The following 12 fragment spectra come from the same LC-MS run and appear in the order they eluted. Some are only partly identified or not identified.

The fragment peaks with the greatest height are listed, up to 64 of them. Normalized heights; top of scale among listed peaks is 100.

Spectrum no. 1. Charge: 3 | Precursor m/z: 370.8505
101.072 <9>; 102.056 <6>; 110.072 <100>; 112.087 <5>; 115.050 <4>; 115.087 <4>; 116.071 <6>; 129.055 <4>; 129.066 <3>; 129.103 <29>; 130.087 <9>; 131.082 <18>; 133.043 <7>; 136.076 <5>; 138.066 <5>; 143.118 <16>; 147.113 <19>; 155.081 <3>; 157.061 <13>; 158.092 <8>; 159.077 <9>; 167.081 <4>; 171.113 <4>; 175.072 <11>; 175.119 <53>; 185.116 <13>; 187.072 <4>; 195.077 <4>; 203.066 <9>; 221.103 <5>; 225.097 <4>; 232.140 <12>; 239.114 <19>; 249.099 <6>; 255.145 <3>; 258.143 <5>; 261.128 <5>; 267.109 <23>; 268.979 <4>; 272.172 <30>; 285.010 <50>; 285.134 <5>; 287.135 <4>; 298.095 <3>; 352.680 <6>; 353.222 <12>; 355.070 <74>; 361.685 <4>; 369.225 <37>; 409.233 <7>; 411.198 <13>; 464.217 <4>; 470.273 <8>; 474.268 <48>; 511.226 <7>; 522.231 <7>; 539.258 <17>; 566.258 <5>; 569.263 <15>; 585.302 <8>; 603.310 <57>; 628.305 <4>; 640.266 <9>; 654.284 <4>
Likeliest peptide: ATHSGGETPPR at M+1
Match confidence: 98%
Fragment assignments: 175.119 -> y1+; 272.172 -> y2+; 369.225 -> y3+; 185.116 -> y3++; 470.273 -> y4+; 511.226 -> b6+; 640.266 -> b7+; 158.092 -> y1-NH3+; 255.145 -> y2-NH3+; 155.081 -> b2-H2O+; 102.056 -> immonium E; 110.072 -> immonium H; 112.087 -> immonium R-NH3

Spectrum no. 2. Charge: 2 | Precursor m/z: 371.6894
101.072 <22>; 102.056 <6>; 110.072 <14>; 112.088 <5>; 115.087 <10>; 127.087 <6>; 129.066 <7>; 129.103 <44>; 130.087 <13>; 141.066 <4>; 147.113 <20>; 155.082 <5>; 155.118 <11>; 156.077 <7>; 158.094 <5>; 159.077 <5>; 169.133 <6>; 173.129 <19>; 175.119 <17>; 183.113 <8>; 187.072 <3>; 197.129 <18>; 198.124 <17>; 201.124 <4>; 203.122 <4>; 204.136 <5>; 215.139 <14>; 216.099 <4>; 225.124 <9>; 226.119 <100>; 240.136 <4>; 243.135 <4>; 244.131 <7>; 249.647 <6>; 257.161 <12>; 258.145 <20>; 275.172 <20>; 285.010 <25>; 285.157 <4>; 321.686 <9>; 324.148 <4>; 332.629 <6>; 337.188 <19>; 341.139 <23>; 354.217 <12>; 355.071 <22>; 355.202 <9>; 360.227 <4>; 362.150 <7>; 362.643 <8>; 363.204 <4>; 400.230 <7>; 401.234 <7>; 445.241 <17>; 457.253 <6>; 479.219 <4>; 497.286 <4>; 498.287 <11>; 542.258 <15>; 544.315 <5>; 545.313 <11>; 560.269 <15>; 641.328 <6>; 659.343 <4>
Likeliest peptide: T(-h2o)VDGPSGK
Match confidence: 30%
Alternatives: TVD(-h2o)GPSGK (confidence 5%)
Too few site-determining ions to place the modification firmly.
Fragment assignments (top candidate): 147.113 -> y1+; 204.136 -> y2+; 445.241 -> y5+; 560.269 -> y6+; 659.343 -> y7+; 183.113 -> b2+; 129.103 -> y1-H2O+; 130.087 -> y1-NH3+; 542.258 -> y6-H2O+; 641.328 -> y7-H2O+; 155.118 -> a2+

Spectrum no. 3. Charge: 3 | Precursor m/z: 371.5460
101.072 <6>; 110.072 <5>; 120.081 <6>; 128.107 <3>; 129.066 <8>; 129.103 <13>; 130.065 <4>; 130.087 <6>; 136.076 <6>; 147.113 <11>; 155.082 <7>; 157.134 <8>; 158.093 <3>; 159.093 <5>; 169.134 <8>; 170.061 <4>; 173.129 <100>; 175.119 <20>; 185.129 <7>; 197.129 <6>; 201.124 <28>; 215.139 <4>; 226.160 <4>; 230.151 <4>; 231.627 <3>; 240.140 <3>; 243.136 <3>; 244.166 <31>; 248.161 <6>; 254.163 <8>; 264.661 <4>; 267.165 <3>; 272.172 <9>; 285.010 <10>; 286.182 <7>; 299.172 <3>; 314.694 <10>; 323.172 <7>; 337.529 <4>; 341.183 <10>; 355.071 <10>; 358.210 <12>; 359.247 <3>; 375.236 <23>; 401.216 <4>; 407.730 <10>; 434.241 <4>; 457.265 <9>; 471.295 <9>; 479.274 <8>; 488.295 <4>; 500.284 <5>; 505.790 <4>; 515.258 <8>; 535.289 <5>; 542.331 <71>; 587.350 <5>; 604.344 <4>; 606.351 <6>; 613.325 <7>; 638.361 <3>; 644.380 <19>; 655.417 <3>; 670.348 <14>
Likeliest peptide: PRPQVTWTK
Match confidence: 90%
Fragment assignments: 147.113 -> y1+; 248.161 -> y2+; 434.241 -> y3+; 535.289 -> y4+; 254.163 -> b2+; 479.274 -> b4+; 240.140 -> b4++; 129.103 -> y1-H2O+; 130.087 -> y1-NH3+; 230.151 -> y2-H2O+; 231.627 -> b4-NH3++; 101.072 -> immonium Q; 159.093 -> immonium W

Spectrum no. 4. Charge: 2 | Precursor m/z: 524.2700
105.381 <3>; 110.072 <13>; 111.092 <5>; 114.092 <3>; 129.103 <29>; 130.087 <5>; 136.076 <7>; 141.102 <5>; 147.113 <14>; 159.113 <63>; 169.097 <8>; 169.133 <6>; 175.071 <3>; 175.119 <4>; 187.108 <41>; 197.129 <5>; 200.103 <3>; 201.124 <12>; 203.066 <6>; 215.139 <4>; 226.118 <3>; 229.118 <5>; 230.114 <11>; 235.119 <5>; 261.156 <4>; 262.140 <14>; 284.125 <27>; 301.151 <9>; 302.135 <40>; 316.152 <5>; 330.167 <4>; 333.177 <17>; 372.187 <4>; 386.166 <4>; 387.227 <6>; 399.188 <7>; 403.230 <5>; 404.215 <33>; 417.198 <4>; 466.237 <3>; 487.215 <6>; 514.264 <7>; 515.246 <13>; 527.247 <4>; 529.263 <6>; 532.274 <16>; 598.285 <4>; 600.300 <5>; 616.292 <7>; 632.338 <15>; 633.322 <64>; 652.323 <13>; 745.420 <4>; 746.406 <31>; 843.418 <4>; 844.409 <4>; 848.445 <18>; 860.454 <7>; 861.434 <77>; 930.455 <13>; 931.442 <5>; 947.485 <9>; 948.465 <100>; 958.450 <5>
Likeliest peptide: VSDLTQAAN(deam)K
Match confidence: 98%
Fragment assignments: 147.113 -> y1+; 262.140 -> y2+; 333.177 -> y3+; 404.215 -> y4+; 532.274 -> y5+; 633.322 -> y6+; 746.406 -> y7+; 861.434 -> y8+; 948.465 -> y9+; 187.108 -> b2+; 302.135 -> b3+; 129.103 -> y1-H2O+; 130.087 -> y1-NH3+; 316.152 -> y3-NH3+; 515.246 -> y5-NH3+; 616.292 -> y6-NH3+; 843.418 -> y8-H2O+; 844.409 -> y8-NH3+; 930.455 -> y9-H2O+; 931.442 -> y9-NH3+; 169.097 -> b2-H2O+; 284.125 -> b3-H2O+; 159.113 -> a2+; 175.071 -> internal SD-CO; 197.129 -> internal LT-H2O; 200.103 -> internal QA; 201.124 -> internal DL-CO; 203.066 -> internal SD; 215.139 -> internal LT; 229.118 -> internal DL; 230.114 -> internal TQ; 301.151 -> internal TQA; 330.167 -> internal DLT; 372.187 -> internal TQAA; 386.166 -> internal QAAN(deam); 417.198 -> internal SDLT

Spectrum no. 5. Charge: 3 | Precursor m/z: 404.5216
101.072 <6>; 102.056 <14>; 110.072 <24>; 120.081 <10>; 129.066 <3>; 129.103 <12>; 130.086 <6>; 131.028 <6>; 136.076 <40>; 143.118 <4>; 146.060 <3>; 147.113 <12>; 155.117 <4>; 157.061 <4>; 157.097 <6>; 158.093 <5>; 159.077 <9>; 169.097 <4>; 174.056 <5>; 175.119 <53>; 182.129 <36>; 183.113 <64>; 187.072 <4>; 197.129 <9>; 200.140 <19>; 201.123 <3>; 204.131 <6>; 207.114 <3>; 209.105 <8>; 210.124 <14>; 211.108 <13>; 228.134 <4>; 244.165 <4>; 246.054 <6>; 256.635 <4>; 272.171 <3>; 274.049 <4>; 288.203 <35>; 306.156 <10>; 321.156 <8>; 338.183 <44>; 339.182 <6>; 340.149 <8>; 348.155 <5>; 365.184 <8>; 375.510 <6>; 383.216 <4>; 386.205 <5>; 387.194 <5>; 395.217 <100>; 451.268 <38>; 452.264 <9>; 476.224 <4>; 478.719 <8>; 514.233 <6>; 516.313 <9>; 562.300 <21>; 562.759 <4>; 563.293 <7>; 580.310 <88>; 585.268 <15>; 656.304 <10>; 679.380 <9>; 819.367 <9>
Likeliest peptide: SPAHYAGYW(diox)K
Match confidence: 75%
Fragment assignments: 147.113 -> y1+; 365.184 -> y2+; 585.268 -> y4+; 656.304 -> y5+; 819.367 -> y6+; 478.719 -> y7++; 514.233 -> y8++; 562.759 -> y9++; 375.510 -> y9+++; 129.103 -> y1-H2O+; 130.086 -> y1-NH3+; 348.155 -> y2-NH3+; 157.097 -> a2+; 228.134 -> a3+; 110.072 -> immonium H; 136.076 -> immonium Y

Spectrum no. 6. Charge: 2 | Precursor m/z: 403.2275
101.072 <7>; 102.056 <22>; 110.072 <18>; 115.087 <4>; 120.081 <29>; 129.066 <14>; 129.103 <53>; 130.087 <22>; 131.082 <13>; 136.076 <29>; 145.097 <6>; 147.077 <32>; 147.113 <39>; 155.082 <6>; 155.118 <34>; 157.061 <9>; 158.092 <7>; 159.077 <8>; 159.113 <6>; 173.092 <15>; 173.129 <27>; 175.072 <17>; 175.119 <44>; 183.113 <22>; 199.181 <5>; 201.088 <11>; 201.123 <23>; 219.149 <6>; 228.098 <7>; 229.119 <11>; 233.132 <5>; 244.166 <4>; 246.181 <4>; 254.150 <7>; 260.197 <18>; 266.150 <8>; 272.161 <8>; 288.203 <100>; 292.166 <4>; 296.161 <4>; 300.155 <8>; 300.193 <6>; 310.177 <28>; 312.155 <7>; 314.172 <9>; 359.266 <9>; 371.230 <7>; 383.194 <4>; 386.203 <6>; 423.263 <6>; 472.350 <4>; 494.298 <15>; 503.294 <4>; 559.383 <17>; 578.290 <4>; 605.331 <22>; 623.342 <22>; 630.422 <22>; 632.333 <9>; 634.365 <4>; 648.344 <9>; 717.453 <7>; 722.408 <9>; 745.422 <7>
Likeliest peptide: T(-h2o)VEALYK
Match confidence: 85%
Fragment assignments: 147.113 -> y1+; 310.177 -> y2+; 423.263 -> y3+; 494.298 -> y4+; 623.342 -> y5+; 722.408 -> y6+; 183.113 -> b2+; 312.155 -> b3+; 383.194 -> b4+; 129.103 -> y1-H2O+; 130.087 -> y1-NH3+; 292.166 -> y2-H2O+; 605.331 -> y5-H2O+; 155.118 -> a2+; 296.161 -> internal EAL-H2O; 300.155 -> internal VEA; 314.172 -> internal EAL; 102.056 -> immonium E; 136.076 -> immonium Y

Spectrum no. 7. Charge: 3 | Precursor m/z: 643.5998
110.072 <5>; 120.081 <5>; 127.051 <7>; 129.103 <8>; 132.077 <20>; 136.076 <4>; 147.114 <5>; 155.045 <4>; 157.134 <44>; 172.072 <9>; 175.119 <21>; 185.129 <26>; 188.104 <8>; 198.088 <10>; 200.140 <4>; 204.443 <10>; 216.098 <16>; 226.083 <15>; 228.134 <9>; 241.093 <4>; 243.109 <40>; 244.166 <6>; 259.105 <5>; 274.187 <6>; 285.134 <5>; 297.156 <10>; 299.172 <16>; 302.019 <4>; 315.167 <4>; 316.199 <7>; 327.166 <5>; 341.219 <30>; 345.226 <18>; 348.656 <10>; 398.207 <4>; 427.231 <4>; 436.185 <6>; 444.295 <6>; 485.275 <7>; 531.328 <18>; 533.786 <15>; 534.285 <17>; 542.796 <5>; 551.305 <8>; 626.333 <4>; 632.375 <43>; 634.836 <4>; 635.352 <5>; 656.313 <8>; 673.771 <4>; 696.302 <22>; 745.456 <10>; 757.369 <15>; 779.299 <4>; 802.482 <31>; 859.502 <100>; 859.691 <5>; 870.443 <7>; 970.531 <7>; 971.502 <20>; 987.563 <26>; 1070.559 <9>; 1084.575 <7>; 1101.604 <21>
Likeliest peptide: GNSLFHM(ox)EDGEPYC(cam)EK
Match confidence: 80%
Fragment assignments: 147.114 -> y1+; 436.185 -> y3+; 696.302 -> y5+; 348.656 -> y5++; 779.299 -> y12++; 172.072 -> b2+; 259.105 -> b3+; 656.313 -> b6+; 129.103 -> y1-H2O+; 155.045 -> b2-NH3+; 241.093 -> b3-H2O+; 110.072 -> immonium H; 120.081 -> immonium F; 136.076 -> immonium Y

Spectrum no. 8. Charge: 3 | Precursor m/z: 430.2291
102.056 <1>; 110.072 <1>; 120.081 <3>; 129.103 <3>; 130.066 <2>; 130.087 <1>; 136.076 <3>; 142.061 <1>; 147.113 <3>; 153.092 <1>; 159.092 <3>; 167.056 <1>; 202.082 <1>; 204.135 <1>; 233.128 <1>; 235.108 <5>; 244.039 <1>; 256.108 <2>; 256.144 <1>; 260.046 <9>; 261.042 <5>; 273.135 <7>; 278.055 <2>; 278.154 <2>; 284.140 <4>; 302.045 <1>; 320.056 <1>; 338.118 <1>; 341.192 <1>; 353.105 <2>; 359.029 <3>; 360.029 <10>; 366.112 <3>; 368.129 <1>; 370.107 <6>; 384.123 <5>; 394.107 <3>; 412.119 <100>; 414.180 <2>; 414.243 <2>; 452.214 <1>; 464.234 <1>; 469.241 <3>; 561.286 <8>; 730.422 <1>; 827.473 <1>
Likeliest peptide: DFQAPYLLHGK
Match confidence: 75%
Fragment assignments: 147.113 -> y1+; 204.135 -> y2+; 341.192 -> y3+; 730.422 -> y6+; 827.473 -> y7+; 414.243 -> y7++; 129.103 -> y1-H2O+; 130.087 -> y1-NH3+; 235.108 -> a2+; 110.072 -> immonium H; 120.081 -> immonium F; 136.076 -> immonium Y

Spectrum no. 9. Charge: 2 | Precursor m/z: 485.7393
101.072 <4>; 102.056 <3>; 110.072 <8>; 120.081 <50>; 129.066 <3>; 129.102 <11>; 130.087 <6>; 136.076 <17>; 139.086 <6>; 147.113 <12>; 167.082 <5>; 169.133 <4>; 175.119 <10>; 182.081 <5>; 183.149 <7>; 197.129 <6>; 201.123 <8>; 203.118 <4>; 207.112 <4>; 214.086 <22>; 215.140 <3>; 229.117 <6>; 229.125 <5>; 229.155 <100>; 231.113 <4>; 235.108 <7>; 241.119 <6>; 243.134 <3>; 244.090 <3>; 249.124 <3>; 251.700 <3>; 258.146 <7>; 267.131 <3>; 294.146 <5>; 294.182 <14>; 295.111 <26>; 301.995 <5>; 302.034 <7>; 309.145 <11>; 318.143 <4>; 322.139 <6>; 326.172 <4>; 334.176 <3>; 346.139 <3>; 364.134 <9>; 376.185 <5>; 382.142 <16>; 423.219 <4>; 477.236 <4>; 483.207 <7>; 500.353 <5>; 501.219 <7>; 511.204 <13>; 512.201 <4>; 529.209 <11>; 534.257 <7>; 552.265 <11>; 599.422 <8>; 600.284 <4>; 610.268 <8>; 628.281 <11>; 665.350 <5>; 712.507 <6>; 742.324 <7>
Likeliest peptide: FM(ox)SFVNPL
Match confidence: 98%
Fragment assignments: 229.155 -> y2+; 295.111 -> b2+; 382.142 -> b3+; 529.209 -> b4+; 628.281 -> b5+; 742.324 -> b6+; 326.172 -> y3-NH3+; 231.113 -> b2-CH4SO+; 318.143 -> b3-CH4SO+; 364.134 -> b3-H2O+; 511.204 -> b4-H2O+; 610.268 -> b5-H2O+; 501.219 -> a4+; 600.284 -> a5+; 207.112 -> internal SF-CO; 235.108 -> internal SF; 334.176 -> internal SFV; 120.081 -> immonium F

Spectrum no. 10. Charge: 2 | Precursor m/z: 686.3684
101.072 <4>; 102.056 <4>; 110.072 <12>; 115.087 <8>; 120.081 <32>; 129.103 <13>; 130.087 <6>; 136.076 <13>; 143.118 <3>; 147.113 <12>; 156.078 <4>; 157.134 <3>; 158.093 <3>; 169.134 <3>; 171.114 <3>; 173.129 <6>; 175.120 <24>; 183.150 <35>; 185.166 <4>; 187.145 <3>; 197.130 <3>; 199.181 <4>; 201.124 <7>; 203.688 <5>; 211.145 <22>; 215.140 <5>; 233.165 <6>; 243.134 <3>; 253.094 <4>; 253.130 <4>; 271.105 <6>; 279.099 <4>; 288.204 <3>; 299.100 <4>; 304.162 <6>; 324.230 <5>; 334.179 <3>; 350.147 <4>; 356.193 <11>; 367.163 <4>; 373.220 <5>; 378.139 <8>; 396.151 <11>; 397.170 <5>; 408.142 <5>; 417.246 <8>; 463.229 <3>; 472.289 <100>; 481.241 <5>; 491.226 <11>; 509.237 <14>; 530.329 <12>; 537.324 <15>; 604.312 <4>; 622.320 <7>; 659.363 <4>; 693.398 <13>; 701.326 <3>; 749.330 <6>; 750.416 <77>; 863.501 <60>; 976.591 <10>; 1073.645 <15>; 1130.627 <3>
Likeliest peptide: D(-h2o)GGSPILGYIIER
Match confidence: 35%
Alternatives: D(-h2o)GGSPIIGYLIER (confidence 35%); DGGS(-h2o)PILGYIIER (confidence 20%)
Fragment assignments (top candidate): 175.120 -> y1+; 304.162 -> y2+; 417.246 -> y3+; 530.329 -> y4+; 693.398 -> y5+; 750.416 -> y6+; 863.501 -> y7+; 976.591 -> y8+; 1073.645 -> y9+; 537.324 -> y9++; 299.100 -> b4+; 396.151 -> b5+; 509.237 -> b6+; 622.320 -> b7+; 158.093 -> y1-NH3+; 378.139 -> b5-H2O+; 491.226 -> b6-H2O+; 604.312 -> b7-H2O+; 271.105 -> a4+; 481.241 -> a6+; 143.118 -> internal LG-CO; 171.114 -> internal LG; 183.150 -> internal PI-CO; 211.145 -> internal PI; 215.140 -> internal IE-CO; 243.134 -> internal IE; 324.230 -> internal PIL; 334.179 -> internal LGY; 102.056 -> immonium E; 136.076 -> immonium Y

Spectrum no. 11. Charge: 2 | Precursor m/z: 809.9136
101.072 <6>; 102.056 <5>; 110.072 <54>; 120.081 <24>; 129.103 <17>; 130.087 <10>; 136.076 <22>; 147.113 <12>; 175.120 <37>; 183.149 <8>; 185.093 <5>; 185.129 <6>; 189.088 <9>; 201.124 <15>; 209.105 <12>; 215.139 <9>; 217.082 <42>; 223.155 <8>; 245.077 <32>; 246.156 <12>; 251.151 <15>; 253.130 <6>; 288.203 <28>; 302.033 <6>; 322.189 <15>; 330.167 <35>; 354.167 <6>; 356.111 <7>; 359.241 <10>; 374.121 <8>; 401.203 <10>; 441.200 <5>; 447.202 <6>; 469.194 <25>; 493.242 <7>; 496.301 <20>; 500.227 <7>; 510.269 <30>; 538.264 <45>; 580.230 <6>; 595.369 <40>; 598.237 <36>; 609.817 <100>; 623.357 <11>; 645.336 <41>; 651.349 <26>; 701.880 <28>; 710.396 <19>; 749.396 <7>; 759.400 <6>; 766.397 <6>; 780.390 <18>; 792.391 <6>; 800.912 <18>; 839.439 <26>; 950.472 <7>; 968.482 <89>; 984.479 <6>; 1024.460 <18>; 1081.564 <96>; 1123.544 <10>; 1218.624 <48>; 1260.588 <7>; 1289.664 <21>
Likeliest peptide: SELAHLEEDVHLAR
Match confidence: 99%
Fragment assignments: 175.120 -> y1+; 246.156 -> y2+; 359.241 -> y3+; 496.301 -> y4+; 595.369 -> y5+; 710.396 -> y6+; 839.439 -> y7+; 968.482 -> y8+; 1081.564 -> y9+; 1218.624 -> y10+; 609.817 -> y10++; 1289.664 -> y11+; 645.336 -> y11++; 701.880 -> y12++; 766.397 -> y13++; 217.082 -> b2+; 330.167 -> b3+; 401.203 -> b4+; 538.264 -> b5+; 651.349 -> b6+; 780.390 -> b7+; 1024.460 -> b9+; 1260.588 -> b11+; 950.472 -> y8-H2O+; 189.088 -> a2+; 510.269 -> a5+; 623.357 -> a6+; 800.912 -> precursor-H2O++; 185.129 -> internal LA; 209.105 -> internal AH; 223.155 -> internal HL-CO; 245.077 -> internal ED; 251.151 -> internal HL; 322.189 -> internal LAH; 356.111 -> internal EED-H2O; 374.121 -> internal EED; 102.056 -> immonium E; 110.072 -> immonium H

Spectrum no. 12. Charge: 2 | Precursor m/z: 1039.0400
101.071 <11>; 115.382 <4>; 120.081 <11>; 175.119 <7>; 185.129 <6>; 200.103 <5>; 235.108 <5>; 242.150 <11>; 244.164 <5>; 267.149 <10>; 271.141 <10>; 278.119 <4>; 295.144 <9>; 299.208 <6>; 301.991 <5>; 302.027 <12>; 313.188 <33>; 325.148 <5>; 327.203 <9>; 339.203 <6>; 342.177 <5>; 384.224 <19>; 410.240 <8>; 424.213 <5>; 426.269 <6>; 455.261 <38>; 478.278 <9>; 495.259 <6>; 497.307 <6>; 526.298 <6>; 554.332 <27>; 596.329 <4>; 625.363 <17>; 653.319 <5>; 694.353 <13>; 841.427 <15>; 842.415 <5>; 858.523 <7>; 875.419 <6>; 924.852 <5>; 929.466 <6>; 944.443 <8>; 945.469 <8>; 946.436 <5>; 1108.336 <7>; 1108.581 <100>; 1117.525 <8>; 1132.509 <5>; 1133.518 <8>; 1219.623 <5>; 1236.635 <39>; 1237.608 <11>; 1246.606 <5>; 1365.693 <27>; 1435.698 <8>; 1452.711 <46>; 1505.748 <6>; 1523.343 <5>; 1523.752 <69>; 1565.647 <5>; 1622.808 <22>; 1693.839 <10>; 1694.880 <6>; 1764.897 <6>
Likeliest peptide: ALQAAVASEQPGLFSEW(kyn)LR
Match confidence: 85%
Fragment assignments: 175.119 -> y1+; 478.278 -> y3+; 694.353 -> y5+; 1108.581 -> y9+; 1365.693 -> y11+; 1452.711 -> y12+; 1523.752 -> y13+; 1622.808 -> y14+; 1693.839 -> y15+; 1764.897 -> y16+; 185.129 -> b2+; 313.188 -> b3+; 384.224 -> b4+; 455.261 -> b5+; 554.332 -> b6+; 625.363 -> b7+; 1435.698 -> y12-NH3+; 1505.748 -> y13-H2O+; 1219.623 -> b13-NH3+; 200.103 -> internal QA; 235.108 -> internal FS; 242.150 -> internal LQ; 271.141 -> internal QAA; 101.071 -> immonium Q; 120.081 -> immonium F

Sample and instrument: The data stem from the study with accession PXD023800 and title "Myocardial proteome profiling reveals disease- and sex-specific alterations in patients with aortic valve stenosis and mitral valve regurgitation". The origin of the sample is Homo sapiens. Left ventricular myocardial biopsies from patients with aortic valve stenosis, mitral valve regurgitation and healthy donor hearts were profiled by label-free proteomics to find disease- and sex-specific protein changes. Individual samples were measured on an Orbitrap Fusion, and a pooled reference peptide mix from all groups was measured on a Q Exactive HF-X. Experimental condition: run type: pooled QC; method: Q Exactive HF-X, label-free data-dependent acquisition, unfractionated. The proteins were cleaved with trypsin. Peptide fragmentation: HCD.